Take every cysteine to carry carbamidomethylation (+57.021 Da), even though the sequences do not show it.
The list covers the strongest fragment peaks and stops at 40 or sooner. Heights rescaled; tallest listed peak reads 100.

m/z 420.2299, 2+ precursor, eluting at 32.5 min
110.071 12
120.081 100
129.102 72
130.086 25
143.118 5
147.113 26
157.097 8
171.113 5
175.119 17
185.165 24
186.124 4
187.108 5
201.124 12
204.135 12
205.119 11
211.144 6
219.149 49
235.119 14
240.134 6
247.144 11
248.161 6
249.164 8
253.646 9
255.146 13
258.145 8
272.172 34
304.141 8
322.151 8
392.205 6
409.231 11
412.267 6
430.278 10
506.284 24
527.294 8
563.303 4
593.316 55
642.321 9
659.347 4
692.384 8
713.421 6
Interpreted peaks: y1 (175.119) | y2 (272.172) | y3 (409.231) | y4 (506.284) | y4^2+ (253.646) | y5 (593.316) | y6 (692.384) | b2 (247.144) | y2-17 (255.146) | y3-17 (392.205) | a2 (219.149) | int(VS) (187.108) | int(PH) (235.119) | int(SPH-18) (304.141) | int(SPH) (322.151) | immonium H (110.071) | immonium F (120.081)
Best hit: FVSPHPR
Match probability: 99%
Modifications: none | Chemical formula: C39H58N12O9 | Precursor mass error: +0.3 ppm | Explained intensity: 57% | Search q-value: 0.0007 | Protein: tRNA-2-methylthio-N(6)-dimethylallyladenosine synthase (miaB, Q8RG43) | Position in protein: 231-237 | Species: Fusobacterium nucleatum

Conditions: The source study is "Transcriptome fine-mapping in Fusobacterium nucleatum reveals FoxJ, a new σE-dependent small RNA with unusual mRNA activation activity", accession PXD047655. The sample derives from Fusobacterium nucleatum subsp. nucleatum ATCC 23726. Proteins were digested with trypsin. Run on Orbitrap Fusion, fragmented with HCD.